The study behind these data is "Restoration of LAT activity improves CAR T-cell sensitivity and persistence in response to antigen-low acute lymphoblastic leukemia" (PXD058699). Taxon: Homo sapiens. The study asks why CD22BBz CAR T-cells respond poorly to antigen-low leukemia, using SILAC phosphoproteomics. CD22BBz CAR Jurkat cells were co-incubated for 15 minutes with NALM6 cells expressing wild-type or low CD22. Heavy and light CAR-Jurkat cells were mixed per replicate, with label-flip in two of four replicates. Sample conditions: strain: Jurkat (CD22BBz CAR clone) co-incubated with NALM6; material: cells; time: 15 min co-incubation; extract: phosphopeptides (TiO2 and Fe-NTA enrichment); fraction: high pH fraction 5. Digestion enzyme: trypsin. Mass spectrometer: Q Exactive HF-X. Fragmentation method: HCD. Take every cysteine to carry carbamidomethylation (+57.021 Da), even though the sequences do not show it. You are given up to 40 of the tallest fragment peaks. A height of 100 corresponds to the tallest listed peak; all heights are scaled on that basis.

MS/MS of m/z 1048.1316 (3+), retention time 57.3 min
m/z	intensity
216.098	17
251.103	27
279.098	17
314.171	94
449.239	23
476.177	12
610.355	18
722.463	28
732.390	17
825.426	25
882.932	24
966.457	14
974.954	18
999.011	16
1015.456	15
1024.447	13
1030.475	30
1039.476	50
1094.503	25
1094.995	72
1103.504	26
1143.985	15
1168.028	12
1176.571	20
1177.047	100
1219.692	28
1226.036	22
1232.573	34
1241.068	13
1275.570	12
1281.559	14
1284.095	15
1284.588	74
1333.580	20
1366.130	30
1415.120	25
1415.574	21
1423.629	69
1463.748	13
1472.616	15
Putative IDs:
1. VVDYSQFQES(ph)DDADEDYGR(+6)DSGPPTK(+4)K(+4) (almost certain)
Molecular formula: C123[13C]6H183[2H]8N34O55P | Monoisotopic mass: 3141.3635 Da | Precursor mass error: +3.0 ppm | Species: Homo sapiens | Stretches of unproven order: S5-Q6, F7-D11, A13-D14, E15-D16, Y17-D20, S21-K27
Ions assigned: 722.46 -> y(7), 1219.69 -> y(11), 610.36 -> y(11)++, 1463.75 -> y(13), 732.39 -> y(13)++, 825.43 -> y(15)++, 882.93 -> y(16)++, 1226.04 -> y(21)++, 1333.58 -> y(23)++, 1415.12 -> y(24)++, 1472.62 -> y(25)++, 314.17 -> b(3), 974.95 -> y(18)-H3PO4++, 1039.48 -> y(19)-H3PO4++, 1103.50 -> y(20)-H3PO4++, 1143.99 -> y(20)-NH3++, 1177.05 -> y(21)-H3PO4++, 1241.07 -> y(22)-H3PO4++, 1281.56 -> y(22)-NH3++, 1284.59 -> y(23)-H3PO4++, 1366.13 -> y(24)-H3PO4++, 1423.63 -> y(25)-H3PO4++, 1015.46 -> prec-H3PO4+++, 216.10 -> int. SQ, 251.10 -> int. YS, 279.10 -> int. DY